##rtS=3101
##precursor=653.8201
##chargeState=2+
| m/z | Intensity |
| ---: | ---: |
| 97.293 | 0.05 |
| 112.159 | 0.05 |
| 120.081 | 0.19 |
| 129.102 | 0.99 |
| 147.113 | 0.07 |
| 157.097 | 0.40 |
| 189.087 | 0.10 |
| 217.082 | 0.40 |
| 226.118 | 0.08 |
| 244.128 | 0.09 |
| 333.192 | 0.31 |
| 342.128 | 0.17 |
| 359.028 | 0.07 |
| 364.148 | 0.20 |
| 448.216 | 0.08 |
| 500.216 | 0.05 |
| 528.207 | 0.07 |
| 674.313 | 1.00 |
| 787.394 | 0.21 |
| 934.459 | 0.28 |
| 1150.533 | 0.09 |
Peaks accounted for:
- 147.11: y1+ +K
- 333.19: y2+ +W
- 448.22: y3+ +D
- 674.31: y5+ +PE
- 787.39: y6+ +L
- 934.46: y7+ +F
- 1150.53: y9+ +SE
- 157.10: b2+ +GV
- 244.13: b3+ +S
- 226.12: b3-H2O+
- 129.10: a2+
- 189.09: internal SE-CO
- 217.08: internal SE
- 342.13: internal PED
- 364.15: internal SEF
- 528.21: internal PEDW
- 120.08: imm. F
Likeliest peptide: GVSEFLPEDWK
Estimated probability: 99%
Modifications: none | Error: +1.2 ppm | Matched intensity: 95% | Backbone bonds with an ion: 8 of 10 | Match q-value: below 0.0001 | From protein: Fumarylacetoacetate hydrolase family protein (xylX, A0A0H3C4T2) | Organism: Caulobacter vibrioides | Observed mass: 1305.626 Da | Stretches of unproven order: G1-V2, P7-E8

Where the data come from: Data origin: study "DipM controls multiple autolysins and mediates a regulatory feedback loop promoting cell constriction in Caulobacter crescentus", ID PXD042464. Derived from Caulobacter vibrioides. The sample: strain: NA1000 derivative; material: cells; extract: anti-FLAG co-immunoprecipitation after formaldehyde crosslinking. The protein sample was treated with trypsin for digestion. Spectra from Q Exactive Plus, fragmentation method HCD.